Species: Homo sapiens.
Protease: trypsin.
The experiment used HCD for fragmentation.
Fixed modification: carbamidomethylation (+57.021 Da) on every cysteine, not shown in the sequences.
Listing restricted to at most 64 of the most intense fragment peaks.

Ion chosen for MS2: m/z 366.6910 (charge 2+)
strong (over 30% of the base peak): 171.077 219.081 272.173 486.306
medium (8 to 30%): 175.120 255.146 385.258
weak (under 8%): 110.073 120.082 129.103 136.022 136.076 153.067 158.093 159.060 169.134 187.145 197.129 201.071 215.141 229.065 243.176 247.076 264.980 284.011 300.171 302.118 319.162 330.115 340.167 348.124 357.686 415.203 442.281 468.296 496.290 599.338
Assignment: DMTIPR
P(correct): 0.90
Modified residues: none
Formula: C30H53N9O10S
Mass error: +5.2 ppm
Protein's organism: Homo sapiens
Measured neutral mass: 731.367 Da
Identified fragments:
175.120 y(1) +R
272.173 y(2) +P
385.258 y(3) +I
486.306 y(4) +T
247.076 b(2) +DM
348.124 b(3) +T
158.093 y(1)-NH3
255.146 y(2)-NH3
468.296 y(4)-H2O
599.338 y(5)-H2O
300.171 y(5)-H2O++
229.065 b(2)-H2O
330.115 b(3)-H2O
219.081 a(2)
357.686 prec-H2O++
187.145 int(TI-CO)
197.129 int(TI-H2O)
215.141 int(TI)